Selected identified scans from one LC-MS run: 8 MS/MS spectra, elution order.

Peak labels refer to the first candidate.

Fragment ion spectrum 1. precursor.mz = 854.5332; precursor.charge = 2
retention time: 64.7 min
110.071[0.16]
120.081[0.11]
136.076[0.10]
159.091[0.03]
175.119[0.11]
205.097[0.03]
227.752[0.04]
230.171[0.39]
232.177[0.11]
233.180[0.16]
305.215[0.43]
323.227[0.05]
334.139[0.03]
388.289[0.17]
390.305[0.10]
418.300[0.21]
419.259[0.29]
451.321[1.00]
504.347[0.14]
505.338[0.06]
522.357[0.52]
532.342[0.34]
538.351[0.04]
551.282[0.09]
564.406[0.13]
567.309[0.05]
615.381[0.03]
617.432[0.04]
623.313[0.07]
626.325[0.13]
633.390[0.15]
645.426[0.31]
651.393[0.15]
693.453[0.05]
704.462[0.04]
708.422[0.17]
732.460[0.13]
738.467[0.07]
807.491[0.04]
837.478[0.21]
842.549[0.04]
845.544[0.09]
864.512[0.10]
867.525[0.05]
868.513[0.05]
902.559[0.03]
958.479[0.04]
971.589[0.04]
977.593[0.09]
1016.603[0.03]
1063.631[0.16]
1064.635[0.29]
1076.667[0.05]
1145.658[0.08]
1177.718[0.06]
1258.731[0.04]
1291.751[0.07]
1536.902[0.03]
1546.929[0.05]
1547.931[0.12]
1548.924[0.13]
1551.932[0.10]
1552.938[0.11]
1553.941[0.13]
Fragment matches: {"y1": 451.321, "intact tag": 305.215, "b2": 532.342, "b3": 645.426, "b1": 419.259, "y7": 1063.631, "a2": 504.347, "y2": 564.406, "y4": 738.467, "a3": 617.432}
Rank 1: [TMTpro]-NILPVESSLK[TMTpro] - confident
Calculated monoisotopic mass: 1707.0428 Da | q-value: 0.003 | Residues the ladder does not order: P4-E6

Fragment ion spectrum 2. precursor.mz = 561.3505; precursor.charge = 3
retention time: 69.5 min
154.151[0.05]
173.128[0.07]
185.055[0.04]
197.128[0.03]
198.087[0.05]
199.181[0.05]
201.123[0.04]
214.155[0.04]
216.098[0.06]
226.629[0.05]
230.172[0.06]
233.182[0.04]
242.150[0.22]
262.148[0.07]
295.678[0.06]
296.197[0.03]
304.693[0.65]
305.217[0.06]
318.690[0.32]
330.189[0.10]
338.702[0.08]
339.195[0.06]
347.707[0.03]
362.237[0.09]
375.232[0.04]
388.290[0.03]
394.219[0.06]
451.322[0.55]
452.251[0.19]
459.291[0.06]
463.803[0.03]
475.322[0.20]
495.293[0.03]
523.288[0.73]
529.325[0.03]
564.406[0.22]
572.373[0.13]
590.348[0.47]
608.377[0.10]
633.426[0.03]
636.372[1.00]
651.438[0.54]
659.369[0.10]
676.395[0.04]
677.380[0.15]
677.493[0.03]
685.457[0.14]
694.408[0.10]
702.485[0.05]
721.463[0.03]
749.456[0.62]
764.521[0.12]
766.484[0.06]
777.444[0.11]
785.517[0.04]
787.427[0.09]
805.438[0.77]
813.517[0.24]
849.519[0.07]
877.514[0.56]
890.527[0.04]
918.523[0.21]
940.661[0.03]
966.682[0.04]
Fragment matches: {"b5": 805.438, "y1": 451.322, "y3": 651.438, "b3": 590.348, "y2": 564.406, "b6": 918.523, "b2": 475.322, "b4": 677.380, "y4": 764.521, "a5": 777.444, "b4-H2O": 659.369, "b5-H2O": 787.427, "b1": 362.237, "intact tag": 305.217, "a6": 890.527, "y3-H2O": 633.426}
Rank 1: [TMTpro]-GLDSQLISLK[TMTpro] - confident
Calculated monoisotopic mass: 1681.0271 Da | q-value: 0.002 | Residues the ladder does not order: none

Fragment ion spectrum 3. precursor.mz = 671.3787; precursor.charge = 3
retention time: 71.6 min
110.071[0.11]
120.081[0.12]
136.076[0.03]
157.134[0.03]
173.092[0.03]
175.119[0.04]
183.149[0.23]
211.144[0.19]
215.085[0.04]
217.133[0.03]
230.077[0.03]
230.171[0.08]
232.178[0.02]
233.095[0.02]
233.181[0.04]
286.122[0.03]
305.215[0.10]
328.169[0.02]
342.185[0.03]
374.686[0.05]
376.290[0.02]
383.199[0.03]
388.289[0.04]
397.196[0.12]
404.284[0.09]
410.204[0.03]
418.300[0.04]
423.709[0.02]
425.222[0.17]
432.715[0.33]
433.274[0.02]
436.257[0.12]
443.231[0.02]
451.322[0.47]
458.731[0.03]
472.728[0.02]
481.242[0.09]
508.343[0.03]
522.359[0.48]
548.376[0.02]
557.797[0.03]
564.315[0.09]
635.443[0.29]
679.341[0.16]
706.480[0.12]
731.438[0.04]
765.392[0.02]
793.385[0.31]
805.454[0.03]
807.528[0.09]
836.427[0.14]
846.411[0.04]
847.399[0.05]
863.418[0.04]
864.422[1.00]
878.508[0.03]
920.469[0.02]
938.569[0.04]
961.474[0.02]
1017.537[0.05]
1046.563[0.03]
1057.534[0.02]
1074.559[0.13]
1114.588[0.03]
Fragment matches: {"b5": 864.422, "y2": 522.359, "y1": 451.322, "b4": 793.385, "y3": 635.443, "PL-CO internal": 183.149, "PL internal": 211.144, "b3": 679.341, "a5": 836.427, "b7": 1074.559, "b1": 436.257, "y4": 706.480, "intact tag": 305.215, "b2": 564.315, "y5": 807.528, "b5-NH3": 847.399, "MT-H2O internal": 215.085, "y6": 938.569, "b5-H2O": 846.411, "TA internal": 173.092, "PLM internal": 342.185, "DN internal": 230.077, "a7": 1046.563, "a4": 765.392, "MT internal": 233.095, "PLMT internal": 443.231, "b7-NH3": 1057.534, "b6": 961.474}
Rank 1: [TMTpro]-MQDNAPLMTALAK[TMTpro] - confident
Calculated monoisotopic mass: 2011.1091 Da | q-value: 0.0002 | Residues the ladder does not order: none

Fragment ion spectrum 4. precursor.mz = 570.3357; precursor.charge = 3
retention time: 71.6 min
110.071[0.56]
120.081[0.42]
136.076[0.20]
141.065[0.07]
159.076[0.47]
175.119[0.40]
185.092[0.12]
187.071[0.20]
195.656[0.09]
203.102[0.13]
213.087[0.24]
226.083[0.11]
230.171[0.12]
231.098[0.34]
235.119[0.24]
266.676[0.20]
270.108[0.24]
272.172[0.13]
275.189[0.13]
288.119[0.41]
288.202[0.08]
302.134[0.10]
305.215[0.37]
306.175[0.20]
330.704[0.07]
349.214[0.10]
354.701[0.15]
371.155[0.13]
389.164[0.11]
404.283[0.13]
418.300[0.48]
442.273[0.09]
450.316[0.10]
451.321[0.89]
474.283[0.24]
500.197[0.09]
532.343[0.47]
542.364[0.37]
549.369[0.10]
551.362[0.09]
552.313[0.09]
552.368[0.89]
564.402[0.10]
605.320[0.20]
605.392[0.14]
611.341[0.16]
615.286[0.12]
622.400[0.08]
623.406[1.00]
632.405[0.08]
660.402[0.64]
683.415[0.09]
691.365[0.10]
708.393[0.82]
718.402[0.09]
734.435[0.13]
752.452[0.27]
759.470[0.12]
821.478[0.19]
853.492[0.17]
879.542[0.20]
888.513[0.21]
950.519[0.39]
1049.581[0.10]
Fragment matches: {"y5": 708.393, "b3": 660.402, "imm. H": 110.071, "b1": 418.300, "b2": 532.343, "y1": 175.119, "y7": 950.519, "intact tag": 305.215, "y3": 474.283, "b5": 888.513, "y4++": 306.175, "y6": 821.478, "y4": 611.341, "y5++": 354.701, "b4": 759.470, "y8": 1049.581, "y5-NH3": 691.365, "a3": 632.405, "y2": 288.202}
Rank 1: [TMTpro]-LNQVELPHWLR - confident
Calculated monoisotopic mass: 1707.9745 Da | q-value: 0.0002 | Residues the ladder does not order: none

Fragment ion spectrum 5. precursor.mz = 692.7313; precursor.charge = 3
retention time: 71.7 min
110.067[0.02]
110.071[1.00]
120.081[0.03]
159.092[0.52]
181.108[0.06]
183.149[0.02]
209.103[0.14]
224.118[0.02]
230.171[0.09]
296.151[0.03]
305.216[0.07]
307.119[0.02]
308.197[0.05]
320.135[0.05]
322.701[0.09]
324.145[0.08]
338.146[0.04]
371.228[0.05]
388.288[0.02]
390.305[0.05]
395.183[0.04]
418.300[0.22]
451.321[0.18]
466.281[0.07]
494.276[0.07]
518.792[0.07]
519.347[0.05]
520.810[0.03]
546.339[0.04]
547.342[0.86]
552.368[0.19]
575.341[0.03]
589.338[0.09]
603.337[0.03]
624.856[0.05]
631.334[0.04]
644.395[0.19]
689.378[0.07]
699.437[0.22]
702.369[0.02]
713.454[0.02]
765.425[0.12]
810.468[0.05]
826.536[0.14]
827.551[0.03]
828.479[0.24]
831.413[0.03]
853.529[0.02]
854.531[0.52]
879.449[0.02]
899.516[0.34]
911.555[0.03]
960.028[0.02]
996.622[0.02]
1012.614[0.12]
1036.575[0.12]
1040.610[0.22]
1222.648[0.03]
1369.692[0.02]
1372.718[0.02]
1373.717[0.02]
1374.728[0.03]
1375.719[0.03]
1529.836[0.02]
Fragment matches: {"imm. H": 110.071, "b2": 547.342, "b5": 854.531, "imm. W": 159.092, "y5": 899.516, "y4": 828.479, "y3": 699.437, "b6": 1040.610, "b1": 418.300, "b3": 644.395, "y2": 552.368, "y1": 451.321, "HA internal": 209.103, "a5": 826.536, "y10++": 765.425, "a6": 1012.614, "y6": 1036.575, "b7++": 589.338, "WH internal": 324.145, "intact tag": 305.216, "PPLW internal": 494.276, "y6++": 518.792, "b9++": 689.378, "HA-CO internal": 181.108, "a2": 519.347, "HAE-H2O internal": 320.135, "b8++": 624.856, "a1": 390.305, "PPL internal": 308.197, "y4-H2O": 810.468, "HAE internal": 338.146, "PPLWH internal": 631.334, "WHA internal": 395.183, "y7": 1222.648, "WH-CO internal": 296.151, "imm. F": 120.081, "PPLWHA internal": 702.369, "y10": 1529.836}
Rank 1: [TMTpro]-LEPPLWHAEFTK[TMTpro] - confident
Calculated monoisotopic mass: 2075.1701 Da | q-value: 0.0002 | Residues the ladder does not order: P4-L5

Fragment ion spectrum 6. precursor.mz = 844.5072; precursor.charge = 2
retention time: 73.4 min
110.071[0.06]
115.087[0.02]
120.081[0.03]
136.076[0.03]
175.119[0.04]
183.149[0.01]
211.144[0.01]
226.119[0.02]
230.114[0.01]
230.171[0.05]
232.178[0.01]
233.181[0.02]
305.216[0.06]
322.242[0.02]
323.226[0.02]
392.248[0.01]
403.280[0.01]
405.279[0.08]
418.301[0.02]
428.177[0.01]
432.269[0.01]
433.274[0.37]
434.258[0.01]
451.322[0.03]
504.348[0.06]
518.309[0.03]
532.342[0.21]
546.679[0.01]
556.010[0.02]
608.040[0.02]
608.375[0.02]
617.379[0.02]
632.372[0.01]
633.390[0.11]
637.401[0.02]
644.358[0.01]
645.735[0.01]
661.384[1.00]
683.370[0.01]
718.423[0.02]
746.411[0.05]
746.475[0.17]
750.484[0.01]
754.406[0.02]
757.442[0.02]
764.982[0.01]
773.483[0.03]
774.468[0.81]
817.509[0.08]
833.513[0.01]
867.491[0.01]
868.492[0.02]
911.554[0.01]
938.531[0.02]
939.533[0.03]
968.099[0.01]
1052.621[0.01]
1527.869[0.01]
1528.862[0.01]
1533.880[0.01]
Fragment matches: {"intact tag": 305.216, "imm. Y": 136.076, "y1": 451.322, "b4": 754.406, "b6": 938.531, "y2": 637.401, "b3": 683.370, "b5": 867.491, "b1": 392.248, "y3": 750.484}
Rank 1: [TMTpro]-SYQALALWK[TMTpro] - fairly confident
Calculated monoisotopic mass: 1686.9954 Da | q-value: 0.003 | Residues the ladder does not order: Y2-Q3

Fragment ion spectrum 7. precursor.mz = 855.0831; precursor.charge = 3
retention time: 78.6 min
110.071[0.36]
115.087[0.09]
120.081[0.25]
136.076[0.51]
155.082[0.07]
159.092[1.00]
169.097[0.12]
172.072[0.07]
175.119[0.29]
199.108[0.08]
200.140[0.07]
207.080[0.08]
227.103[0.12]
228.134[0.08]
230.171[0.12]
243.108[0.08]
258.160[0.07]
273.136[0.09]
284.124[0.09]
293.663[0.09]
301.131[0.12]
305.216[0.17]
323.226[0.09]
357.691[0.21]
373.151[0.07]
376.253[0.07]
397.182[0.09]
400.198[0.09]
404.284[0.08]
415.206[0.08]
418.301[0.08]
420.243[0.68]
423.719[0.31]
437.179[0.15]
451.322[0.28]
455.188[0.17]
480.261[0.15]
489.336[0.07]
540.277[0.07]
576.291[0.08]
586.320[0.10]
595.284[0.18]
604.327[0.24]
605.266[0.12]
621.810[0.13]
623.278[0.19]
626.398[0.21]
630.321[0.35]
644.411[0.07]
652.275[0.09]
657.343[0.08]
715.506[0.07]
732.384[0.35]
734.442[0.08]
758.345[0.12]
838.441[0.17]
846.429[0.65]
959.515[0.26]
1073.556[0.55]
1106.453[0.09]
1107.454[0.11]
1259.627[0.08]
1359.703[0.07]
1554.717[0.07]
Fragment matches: {"imm. W": 159.092, "b1": 420.243, "b5": 846.429, "b7": 1073.556, "imm. Y": 136.076, "b4": 732.384, "b6": 959.515, "b3": 604.327, "PEGGGG internal": 455.188, "intact tag": 305.216, "PA internal": 169.097, "PE internal": 227.103, "NW internal": 301.131, "y12 iso1": 1107.454, "b3-H2O": 586.320, "NWV internal": 400.198, "y6": 652.275, "y12": 1106.453, "NW-CO internal": 273.136, "PEG internal": 284.124, "b8": 1259.627, "PE-CO internal": 199.108, "QN internal": 243.108, "y2": 207.080, "NI internal": 228.134, "NI-CO internal": 200.140, "NG internal": 172.072, "PSQNI internal": 540.277, "GP internal": 155.082}
Rank 1: [TMTpro]-DPSQNINWVVPEGGGGPAYNGM - fairly confident
Calculated monoisotopic mass: 2562.2134 Da | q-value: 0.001 | Residues the ladder does not order: P2-S3, P11-G16, P17-N20, G21-M22

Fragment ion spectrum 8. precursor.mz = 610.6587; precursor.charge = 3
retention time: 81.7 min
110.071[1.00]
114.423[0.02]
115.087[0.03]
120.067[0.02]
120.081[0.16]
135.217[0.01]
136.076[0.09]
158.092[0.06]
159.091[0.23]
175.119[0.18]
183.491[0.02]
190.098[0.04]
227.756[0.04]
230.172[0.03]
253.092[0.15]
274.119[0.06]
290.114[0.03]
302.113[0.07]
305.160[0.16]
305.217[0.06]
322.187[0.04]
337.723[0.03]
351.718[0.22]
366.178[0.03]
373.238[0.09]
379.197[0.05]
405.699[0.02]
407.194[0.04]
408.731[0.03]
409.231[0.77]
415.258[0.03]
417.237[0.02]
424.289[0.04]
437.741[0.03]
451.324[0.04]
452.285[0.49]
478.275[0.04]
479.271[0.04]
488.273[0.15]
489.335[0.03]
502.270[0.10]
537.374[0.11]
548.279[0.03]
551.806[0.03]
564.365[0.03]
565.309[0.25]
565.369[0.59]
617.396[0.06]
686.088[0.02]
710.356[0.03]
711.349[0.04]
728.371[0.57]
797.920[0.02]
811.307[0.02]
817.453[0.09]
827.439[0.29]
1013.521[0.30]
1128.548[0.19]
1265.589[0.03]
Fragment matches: {"imm. H": 110.071, "b4++": 409.231, "b2": 565.369, "y6": 728.371, "b1": 452.285, "y8": 1013.521, "y7": 827.439, "y5": 565.309, "imm. W": 159.091, "b3++": 351.718, "y9": 1128.548, "y1": 175.119, "imm. F": 120.081, "y2-NH3": 305.160, "HD internal": 253.092, "a2": 537.374, "b5++": 502.270, "imm. Y": 136.076, "b4": 817.453, "DW internal": 302.113, "intact tag": 305.217, "DW-CO internal": 274.119, "y1-NH3": 158.092, "y4": 478.275, "a1": 424.289, "y2": 322.187, "VYSG internal": 407.194, "y6-NH3": 711.349, "y5-NH3": 548.279, "IHD internal": 366.178, "y6-H2O": 710.356, "b6++": 551.806}
Rank 1: [TMTpro]-FIHDWVYSGVFR - confident
Calculated monoisotopic mass: 1828.9585 Da | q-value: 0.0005 | Residues the ladder does not order: G9-V10

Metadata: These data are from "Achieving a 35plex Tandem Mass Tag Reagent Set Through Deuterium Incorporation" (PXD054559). The biological source of the sample is Homo sapiens. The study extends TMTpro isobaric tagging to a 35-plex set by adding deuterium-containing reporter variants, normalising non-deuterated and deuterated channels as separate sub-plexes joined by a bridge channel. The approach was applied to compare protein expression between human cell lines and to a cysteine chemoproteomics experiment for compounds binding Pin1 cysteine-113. The sample was digested using trypsin. These are HCD spectra.